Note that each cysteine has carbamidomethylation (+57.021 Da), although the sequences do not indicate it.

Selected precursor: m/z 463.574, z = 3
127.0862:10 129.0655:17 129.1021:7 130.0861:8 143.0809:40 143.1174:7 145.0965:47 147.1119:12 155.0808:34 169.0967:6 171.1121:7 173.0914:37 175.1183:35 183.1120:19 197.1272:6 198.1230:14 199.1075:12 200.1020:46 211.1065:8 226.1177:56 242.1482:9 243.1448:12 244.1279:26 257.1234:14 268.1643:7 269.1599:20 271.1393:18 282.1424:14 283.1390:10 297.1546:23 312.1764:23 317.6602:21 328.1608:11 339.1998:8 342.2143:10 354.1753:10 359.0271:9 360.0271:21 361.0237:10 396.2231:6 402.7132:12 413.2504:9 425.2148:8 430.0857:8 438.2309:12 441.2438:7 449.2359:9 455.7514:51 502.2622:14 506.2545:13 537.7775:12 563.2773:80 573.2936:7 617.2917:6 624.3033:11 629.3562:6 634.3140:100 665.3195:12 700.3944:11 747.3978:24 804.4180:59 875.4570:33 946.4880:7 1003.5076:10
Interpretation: AATAAGAAGLAGGHHR
Estimated confidence: very strong, 99%
Modifications: none | Monoisotopic mass: 1387.7069 Da | Bonds covered: 14 of 15 | Protein match: General transcription factor IIE subunit 1 (Gtf2e1, Q9D0D5) | Protein's organism: Mus musculus | Precursor neutral mass: 1387.700 Da
Explained peaks:
127.0862 10 n/a
129.0655 17 int AG
129.1021 7 n/a
130.0861 8 n/a
143.0809 40 b2
143.1174 7 int GL-CO
145.0965 47 int AT-CO
147.1119 12 n/a
155.0808 34 int AT-H2O
169.0967 6 n/a
171.1121 7 int GL
173.0914 37 int AT
175.1183 35 y1
183.1120 19 n/a
197.1272 6 n/a
198.1230 14 n/a
199.1075 12 n/a
200.1020 46 int AAG
211.1065 8 n/a
226.1177 56 b3-H2O
242.1482 9 int AGL
243.1448 12 n/a
244.1279 26 b3
257.1234 14 int GAAG
268.1643 7 n/a
269.1599 20 n/a
271.1393 18 int AAGA
282.1424 14 y5^2
283.1390 10 n/a
297.1546 23 b4-H2O
312.1764 23 y2
317.6602 21 y6^2
328.1608 11 n/a
339.1998 8 n/a
342.2143 10 n/a
354.1753 10 n/a
359.0271 9 n/a
360.0271 21 n/a
361.0237 10 n/a
396.2231 6 n/a
402.7132 12 y8^2
413.2504 9 n/a
425.2148 8 b6-H2O
430.0857 8 n/a
438.2309 12 y9^2
441.2438 7 n/a
449.2359 9 y3
455.7514 51 n/a
502.2622 14 y11^2
506.2545 13 y4
537.7775 12 y12^2
563.2773 80 y5
573.2936 7 y13^2
617.2917 6 y6-NH3
624.3033 11 b9-H2O
629.3562 6 n/a
634.3140 100 y6
665.3195 12 n/a
700.3944 11 n/a
747.3978 24 y7
804.4180 59 y8
875.4570 33 y9
946.4880 7 y10
1003.5076 10 y11

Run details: Sampled organism(s): Mus musculus. Sample conditions: material: male germ cells; fraction: fraction 3. Proteins were proteolysed with trypsin. Acquisition details: instrument Q Exactive HF, fragmentation HCD.